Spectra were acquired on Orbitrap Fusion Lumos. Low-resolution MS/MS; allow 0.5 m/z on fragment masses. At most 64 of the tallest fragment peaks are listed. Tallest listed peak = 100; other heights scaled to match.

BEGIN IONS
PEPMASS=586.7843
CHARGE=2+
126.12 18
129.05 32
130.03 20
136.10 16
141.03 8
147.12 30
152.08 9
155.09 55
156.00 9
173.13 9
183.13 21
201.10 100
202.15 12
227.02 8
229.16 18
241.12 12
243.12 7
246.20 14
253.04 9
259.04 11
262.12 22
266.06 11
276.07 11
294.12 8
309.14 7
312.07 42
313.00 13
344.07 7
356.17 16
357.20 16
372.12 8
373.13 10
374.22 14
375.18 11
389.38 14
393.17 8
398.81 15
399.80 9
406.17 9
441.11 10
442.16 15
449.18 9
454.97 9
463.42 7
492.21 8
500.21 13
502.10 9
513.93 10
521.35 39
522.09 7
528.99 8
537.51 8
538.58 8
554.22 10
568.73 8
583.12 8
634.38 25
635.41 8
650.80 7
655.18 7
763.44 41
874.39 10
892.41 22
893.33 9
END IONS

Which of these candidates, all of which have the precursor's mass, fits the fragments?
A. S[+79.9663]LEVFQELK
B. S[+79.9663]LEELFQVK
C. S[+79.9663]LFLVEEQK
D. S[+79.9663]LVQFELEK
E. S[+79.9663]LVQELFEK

B (S[+79.9663]LEELFQVK).

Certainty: 0.99
Labelled peaks: y1 = 147.12, y2 = 246.20, y3 = 374.22, y4 = 521.35, y5 = 634.38, y6 = 763.44, y7 = 892.41, y1-H2O = 129.05, y2-NH3 = 229.16, b2-H3PO4 = 183.13, b3-H3PO4 = 312.07, b3-NH3 = 393.17, b4-H3PO4 = 441.11, b4-NH3 = 522.09, b5-H3PO4 = 554.22, a2 = 253.04, y5 iso1 = 635.41, y7 iso1 = 893.33